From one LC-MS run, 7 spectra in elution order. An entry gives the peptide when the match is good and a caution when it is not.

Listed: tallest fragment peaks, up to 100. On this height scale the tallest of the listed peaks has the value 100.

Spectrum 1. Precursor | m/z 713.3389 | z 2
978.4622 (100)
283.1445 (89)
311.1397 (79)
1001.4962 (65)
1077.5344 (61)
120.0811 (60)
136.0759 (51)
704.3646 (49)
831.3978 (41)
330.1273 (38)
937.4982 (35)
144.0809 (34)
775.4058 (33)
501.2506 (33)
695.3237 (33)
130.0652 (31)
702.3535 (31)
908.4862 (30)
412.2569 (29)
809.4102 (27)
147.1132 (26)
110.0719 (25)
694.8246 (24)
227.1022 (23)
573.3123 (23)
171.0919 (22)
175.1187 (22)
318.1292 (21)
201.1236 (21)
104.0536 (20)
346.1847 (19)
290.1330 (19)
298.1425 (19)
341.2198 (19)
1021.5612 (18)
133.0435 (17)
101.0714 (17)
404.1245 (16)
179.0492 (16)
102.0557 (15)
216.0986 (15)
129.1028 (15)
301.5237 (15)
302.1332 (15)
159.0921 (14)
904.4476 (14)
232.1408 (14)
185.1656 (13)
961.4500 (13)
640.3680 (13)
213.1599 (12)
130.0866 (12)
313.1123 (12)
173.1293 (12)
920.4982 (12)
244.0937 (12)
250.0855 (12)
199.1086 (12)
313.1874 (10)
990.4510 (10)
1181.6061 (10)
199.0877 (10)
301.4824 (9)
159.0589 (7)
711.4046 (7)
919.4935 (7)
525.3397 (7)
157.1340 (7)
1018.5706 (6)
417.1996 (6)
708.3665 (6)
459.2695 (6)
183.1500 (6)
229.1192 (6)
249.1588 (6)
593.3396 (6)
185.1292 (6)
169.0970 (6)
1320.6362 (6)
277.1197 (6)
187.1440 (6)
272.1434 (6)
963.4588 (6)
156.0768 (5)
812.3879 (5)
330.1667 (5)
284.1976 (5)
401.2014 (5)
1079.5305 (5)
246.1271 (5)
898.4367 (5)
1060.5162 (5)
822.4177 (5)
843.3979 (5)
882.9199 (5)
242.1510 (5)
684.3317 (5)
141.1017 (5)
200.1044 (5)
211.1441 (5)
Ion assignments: 175.1187 -> y1, 232.1408 -> y2, 593.3396 -> y5, 708.3665 -> y6, 809.4102 -> y7, 908.4862 -> y8, 1021.5612 -> y9, 1181.6061 -> y10, 244.0937 -> b2, 404.1245 -> b3, 216.0986 -> a2, 102.0557 -> imm(E), 120.0811 -> imm(F), 133.0435 -> imm(C(cam))
Sequence: NEC(+57.02)IVTDFTIGR selected as M+1 - moderate / N(+0.98)EC(+57.02)IVTDFTIGR - very weak
The 1 Da shift has two readings: isotope or deamidation.

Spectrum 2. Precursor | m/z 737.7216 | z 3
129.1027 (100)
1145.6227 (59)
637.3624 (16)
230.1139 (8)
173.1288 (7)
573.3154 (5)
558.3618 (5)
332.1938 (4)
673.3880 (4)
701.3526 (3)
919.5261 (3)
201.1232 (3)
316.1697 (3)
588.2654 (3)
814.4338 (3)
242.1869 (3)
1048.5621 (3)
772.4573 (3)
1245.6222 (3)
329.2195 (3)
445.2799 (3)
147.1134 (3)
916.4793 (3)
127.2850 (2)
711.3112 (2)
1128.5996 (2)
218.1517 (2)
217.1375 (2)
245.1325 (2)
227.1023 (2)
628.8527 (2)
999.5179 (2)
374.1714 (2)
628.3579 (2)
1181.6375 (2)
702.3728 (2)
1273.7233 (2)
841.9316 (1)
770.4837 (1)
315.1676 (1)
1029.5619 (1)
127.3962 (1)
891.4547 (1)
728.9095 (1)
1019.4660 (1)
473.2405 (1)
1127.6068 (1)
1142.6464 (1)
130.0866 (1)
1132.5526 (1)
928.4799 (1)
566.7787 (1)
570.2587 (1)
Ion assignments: 147.1134 -> y1, 770.4837 -> y8, 841.9316 -> y17 2+, 891.4547 -> y18 2+, 245.1325 -> b2, 316.1697 -> b3, 129.1027 -> y1-H2O, 130.0866 -> y1-NH3, 217.1375 -> a2
Sequence: MLAIVGTAESNSEHPLGAAITK selected as M+1 - strong

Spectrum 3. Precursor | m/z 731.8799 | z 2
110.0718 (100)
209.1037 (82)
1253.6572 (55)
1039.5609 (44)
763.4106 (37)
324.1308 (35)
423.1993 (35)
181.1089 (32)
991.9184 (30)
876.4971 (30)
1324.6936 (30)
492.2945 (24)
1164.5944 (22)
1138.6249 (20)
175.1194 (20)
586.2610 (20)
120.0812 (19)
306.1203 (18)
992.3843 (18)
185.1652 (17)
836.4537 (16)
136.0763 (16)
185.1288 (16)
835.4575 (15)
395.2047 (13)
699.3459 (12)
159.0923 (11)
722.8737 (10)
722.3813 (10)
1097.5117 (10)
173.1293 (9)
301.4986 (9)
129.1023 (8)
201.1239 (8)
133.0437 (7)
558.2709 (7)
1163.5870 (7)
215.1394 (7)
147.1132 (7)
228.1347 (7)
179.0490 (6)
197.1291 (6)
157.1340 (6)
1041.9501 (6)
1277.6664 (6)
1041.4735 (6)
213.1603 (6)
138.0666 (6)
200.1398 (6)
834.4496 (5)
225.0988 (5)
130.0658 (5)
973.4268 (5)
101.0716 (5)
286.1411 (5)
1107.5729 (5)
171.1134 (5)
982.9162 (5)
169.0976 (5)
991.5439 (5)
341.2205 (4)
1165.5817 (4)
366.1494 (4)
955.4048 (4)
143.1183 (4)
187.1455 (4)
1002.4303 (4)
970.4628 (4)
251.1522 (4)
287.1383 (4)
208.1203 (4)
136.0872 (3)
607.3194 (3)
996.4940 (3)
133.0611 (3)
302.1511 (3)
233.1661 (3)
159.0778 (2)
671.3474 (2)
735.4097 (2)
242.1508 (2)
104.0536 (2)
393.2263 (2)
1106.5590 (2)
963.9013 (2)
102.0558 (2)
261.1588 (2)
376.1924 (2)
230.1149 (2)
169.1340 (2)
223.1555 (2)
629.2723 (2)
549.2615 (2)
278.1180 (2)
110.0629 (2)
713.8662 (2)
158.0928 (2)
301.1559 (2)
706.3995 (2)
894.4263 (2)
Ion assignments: 175.1194 -> y1, 393.2263 -> y3, 492.2945 -> y4, 607.3194 -> y5, 763.4106 -> y7, 876.4971 -> y8, 1039.5609 -> y9, 1138.6249 -> y10, 1253.6572 -> y11, 1324.6936 -> y12, 209.1037 -> b2, 324.1308 -> b3, 423.1993 -> b4, 586.2610 -> b5, 699.3459 -> b6, 970.4628 -> b9, 158.0928 -> y1-NH3, 306.1203 -> b3-H2O, 181.1089 -> a2, 395.2047 -> a4, 558.2709 -> a5, 671.3474 -> a6, 722.3813 -> prec-H2O 2+, 722.8737 -> prec-NH3 2+, 143.1183 -> int(IG-CO), 171.1134 -> int(IG), 286.1411 -> int(ADV), 110.0718 -> imm(H), 120.0812 -> imm(F), 136.0763 -> imm(Y)
Sequence: HADVYIGVDVFAR selected as M+1 - very strong

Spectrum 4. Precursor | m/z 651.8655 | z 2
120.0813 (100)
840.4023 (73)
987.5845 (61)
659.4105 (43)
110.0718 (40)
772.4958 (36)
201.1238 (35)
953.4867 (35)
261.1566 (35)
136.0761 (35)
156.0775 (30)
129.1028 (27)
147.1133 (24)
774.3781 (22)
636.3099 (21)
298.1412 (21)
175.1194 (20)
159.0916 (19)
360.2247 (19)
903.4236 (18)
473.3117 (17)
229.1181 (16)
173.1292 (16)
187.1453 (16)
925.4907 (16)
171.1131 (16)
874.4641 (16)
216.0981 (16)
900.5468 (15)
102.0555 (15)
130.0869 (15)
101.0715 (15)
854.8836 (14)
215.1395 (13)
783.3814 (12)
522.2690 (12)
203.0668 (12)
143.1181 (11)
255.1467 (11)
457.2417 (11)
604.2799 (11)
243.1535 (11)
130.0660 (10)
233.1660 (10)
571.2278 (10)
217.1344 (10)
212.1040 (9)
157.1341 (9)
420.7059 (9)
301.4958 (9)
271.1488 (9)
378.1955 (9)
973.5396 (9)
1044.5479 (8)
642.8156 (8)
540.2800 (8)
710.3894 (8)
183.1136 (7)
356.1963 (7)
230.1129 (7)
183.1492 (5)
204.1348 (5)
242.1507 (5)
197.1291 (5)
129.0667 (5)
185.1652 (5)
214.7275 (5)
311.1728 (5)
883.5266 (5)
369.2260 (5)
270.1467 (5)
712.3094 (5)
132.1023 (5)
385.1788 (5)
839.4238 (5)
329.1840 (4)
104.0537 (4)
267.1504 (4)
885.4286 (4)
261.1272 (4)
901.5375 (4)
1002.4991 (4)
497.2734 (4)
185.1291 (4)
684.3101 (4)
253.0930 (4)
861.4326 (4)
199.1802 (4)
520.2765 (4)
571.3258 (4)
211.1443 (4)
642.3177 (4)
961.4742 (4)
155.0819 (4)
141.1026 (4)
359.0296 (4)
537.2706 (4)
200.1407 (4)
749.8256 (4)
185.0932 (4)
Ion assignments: 147.1133 -> y1, 204.1348 -> y2, 261.1566 -> y3, 360.2247 -> y4, 473.3117 -> y5, 659.4105 -> y7, 772.4958 -> y8, 900.5468 -> y9, 987.5845 -> y10, 203.0668 -> b2, 129.1028 -> y1-H2O, 130.0869 -> y1-NH3, 883.5266 -> y9-NH3, 298.1412 -> b3-H2O, 311.1728 -> int(ISQ-H2O), 329.1840 -> int(ISQ), 101.0715 -> imm(Q)
Sequence: N(+0.98)SISQISVLVGGK - very strong

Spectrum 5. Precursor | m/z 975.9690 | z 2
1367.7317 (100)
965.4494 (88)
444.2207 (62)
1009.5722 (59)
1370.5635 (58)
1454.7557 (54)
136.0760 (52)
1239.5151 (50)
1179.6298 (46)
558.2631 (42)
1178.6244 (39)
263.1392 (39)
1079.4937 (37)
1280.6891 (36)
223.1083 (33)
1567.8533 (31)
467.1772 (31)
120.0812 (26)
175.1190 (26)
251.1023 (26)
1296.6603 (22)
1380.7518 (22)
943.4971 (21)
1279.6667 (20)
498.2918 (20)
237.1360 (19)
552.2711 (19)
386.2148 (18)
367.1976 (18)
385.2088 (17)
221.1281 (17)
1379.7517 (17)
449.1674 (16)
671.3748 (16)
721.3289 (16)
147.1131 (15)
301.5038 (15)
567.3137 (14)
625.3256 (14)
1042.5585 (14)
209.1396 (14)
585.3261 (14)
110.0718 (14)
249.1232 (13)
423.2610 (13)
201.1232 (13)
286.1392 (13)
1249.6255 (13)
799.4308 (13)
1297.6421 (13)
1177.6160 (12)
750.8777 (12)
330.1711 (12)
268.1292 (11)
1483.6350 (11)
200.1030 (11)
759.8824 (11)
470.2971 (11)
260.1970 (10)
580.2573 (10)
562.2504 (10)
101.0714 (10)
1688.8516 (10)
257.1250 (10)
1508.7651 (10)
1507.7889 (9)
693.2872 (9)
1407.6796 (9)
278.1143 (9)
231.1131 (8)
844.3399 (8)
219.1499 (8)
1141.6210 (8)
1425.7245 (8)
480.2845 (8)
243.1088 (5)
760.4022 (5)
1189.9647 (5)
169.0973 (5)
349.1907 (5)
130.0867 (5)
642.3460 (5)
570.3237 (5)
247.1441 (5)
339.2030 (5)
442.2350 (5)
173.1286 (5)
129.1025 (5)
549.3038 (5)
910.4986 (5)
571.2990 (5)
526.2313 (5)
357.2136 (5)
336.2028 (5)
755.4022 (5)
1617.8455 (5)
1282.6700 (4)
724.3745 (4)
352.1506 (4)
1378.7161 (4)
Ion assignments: 147.1131 -> y1, 260.1970 -> y2, 423.2610 -> y3, 570.3237 -> y4, 671.3748 -> y5, 799.4308 -> y6, 1009.5722 -> y8, 1296.6603 -> y11, 249.1232 -> b2, 526.2313 -> b4, 129.1025 -> y1-H2O, 130.0867 -> y1-NH3, 1407.6796 -> y12-NH3, 231.1131 -> b2-H2O, 221.1281 -> a2, 101.0714 -> imm(Q), 120.0812 -> imm(F), 136.0760 -> imm(Y)
Sequence: FTYNQDGDPIQTFYIK selected as M+1 - very strong

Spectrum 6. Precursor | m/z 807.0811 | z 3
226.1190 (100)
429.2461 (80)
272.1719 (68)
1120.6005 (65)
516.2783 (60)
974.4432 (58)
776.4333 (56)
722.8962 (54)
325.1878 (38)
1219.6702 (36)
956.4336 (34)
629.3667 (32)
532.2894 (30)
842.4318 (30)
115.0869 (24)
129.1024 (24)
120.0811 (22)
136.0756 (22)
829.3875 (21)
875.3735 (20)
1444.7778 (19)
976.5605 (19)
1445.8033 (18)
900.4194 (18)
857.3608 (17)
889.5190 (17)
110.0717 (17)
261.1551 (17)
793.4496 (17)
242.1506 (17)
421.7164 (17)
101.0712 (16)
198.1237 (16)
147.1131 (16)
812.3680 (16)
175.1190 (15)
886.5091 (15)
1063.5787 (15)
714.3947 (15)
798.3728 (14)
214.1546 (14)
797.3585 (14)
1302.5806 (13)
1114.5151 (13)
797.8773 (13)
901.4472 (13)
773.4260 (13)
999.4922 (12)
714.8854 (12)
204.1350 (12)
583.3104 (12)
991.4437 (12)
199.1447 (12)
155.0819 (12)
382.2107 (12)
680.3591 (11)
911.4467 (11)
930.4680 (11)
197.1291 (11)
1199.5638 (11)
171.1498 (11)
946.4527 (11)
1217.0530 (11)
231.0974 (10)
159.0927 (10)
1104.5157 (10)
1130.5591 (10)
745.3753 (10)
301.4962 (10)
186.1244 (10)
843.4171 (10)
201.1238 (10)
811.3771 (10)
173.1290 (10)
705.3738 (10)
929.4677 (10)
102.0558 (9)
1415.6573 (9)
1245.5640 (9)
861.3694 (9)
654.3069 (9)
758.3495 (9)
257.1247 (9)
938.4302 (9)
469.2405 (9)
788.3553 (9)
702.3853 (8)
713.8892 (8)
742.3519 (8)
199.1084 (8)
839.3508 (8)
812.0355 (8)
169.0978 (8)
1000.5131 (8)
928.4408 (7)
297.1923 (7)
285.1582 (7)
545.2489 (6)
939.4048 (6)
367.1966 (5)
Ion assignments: 147.1131 -> y1, 204.1350 -> y2, 261.1551 -> y3, 429.2461 -> y5, 516.2783 -> y6, 629.3667 -> y7, 776.4333 -> y8, 889.5190 -> y9, 976.5605 -> y10, 1063.5787 -> y11, 532.2894 -> y11 2+, 1120.6005 -> y12, 1219.6702 -> y13, 1444.7778 -> y15, 722.8962 -> y15 2+, 242.1506 -> b2, 545.2489 -> b5, 875.3735 -> b9, 974.4432 -> b10, 1199.5638 -> b12, 129.1024 -> y1-H2O, 186.1244 -> y2-H2O, 713.8892 -> y15-H2O 2+, 857.3608 -> b9-H2O, 956.4336 -> b10-H2O, 101.0712 -> a1, 214.1546 -> a2, 946.4527 -> a10, 169.0978 -> int(PA), 173.1290 -> int(IS-CO), 197.1291 -> int(VP), 198.1237 -> int(PQ-CO), 201.1238 -> int(IS), 226.1190 -> int(PQ), 285.1582 -> int(QVG), 325.1878 -> int(VPQ), 382.2107 -> int(GVPQ), 469.2405 -> int(PQVGS), 102.0558 -> imm(E), 120.0811 -> imm(F), 714.3947 -> y15-H2O 2+ 13C
Sequence: QISSEEGSGVPQVGSSLFLSPAGGK selected as M+1 - very strong

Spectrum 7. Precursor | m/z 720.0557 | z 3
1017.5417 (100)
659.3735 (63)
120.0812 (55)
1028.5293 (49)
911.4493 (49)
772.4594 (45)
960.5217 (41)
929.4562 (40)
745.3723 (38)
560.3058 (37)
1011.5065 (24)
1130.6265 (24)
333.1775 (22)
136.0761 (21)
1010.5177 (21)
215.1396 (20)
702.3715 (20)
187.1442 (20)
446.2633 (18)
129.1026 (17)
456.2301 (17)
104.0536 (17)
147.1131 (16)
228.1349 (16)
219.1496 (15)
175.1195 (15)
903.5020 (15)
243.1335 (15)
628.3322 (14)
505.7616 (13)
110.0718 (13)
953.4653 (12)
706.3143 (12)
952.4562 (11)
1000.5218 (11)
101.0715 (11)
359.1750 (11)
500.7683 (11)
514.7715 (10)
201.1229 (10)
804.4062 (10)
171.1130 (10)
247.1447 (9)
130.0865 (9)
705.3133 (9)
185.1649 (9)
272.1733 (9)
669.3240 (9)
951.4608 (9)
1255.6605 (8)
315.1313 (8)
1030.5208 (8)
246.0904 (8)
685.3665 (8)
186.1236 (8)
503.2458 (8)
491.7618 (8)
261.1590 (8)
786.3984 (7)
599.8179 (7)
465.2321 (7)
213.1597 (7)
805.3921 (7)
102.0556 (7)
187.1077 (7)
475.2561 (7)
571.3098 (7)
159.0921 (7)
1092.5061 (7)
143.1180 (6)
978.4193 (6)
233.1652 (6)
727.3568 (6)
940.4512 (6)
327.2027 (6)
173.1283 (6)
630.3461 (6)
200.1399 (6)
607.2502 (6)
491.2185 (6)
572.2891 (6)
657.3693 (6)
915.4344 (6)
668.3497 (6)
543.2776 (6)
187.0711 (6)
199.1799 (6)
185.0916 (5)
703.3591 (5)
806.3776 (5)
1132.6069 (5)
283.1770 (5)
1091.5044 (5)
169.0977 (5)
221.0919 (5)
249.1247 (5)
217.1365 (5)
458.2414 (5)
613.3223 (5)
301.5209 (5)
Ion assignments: 147.1131 -> y1, 333.1775 -> y3, 446.2633 -> y4, 560.3058 -> y5, 659.3735 -> y6, 772.4594 -> y7, 903.5020 -> y8, 960.5217 -> y9, 1017.5417 -> y10, 1130.6265 -> y11, 243.1335 -> b2, 630.3461 -> b5, 745.3723 -> b6, 929.4562 -> b8, 465.2321 -> b8 2+, 1028.5293 -> b9, 514.7715 -> b9 2+, 571.3098 -> b10 2+, 599.8179 -> b11 2+, 1255.6605 -> b12, 628.3322 -> b12 2+, 129.1026 -> y1-H2O, 130.0865 -> y1-NH3, 543.2776 -> y5-NH3, 1000.5218 -> y10-NH3, 613.3223 -> b5-NH3, 727.3568 -> b6-H2O, 911.4493 -> b8-H2O, 456.2301 -> b8-H2O 2+, 1010.5177 -> b9-H2O, 1011.5065 -> b9-NH3, 505.7616 -> b9-H2O 2+, 215.1396 -> a2, 143.1180 -> int(LG-CO), 169.0977 -> int(SV-H2O), 171.1130 -> int(LG), 185.0916 -> int(PS), 185.1649 -> int(VL-CO), 187.0711 -> int(GE), 187.1077 -> int(SV), 200.1399 -> int(NI-CO), 213.1597 -> int(VL), 228.1349 -> int(NI), 246.0904 -> int(GGM), 327.2027 -> int(IVN), 359.1750 -> int(LGGM), 458.2414 -> int(MIVN), 503.2458 -> int(TK(+57.02)TD), 102.0556 -> imm(E), 104.0536 -> imm(M)
Sequence: LETK(+57.02)TDPSVLGGMIVNIGEK - moderate

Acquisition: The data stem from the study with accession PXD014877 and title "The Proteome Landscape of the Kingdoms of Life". The sample: organism: Gallus gallus; fraction: high-pH fraction 7. The enzyme used for digestion was trypsin. Instrument used: Q Exactive. Fragmentation used: HCD.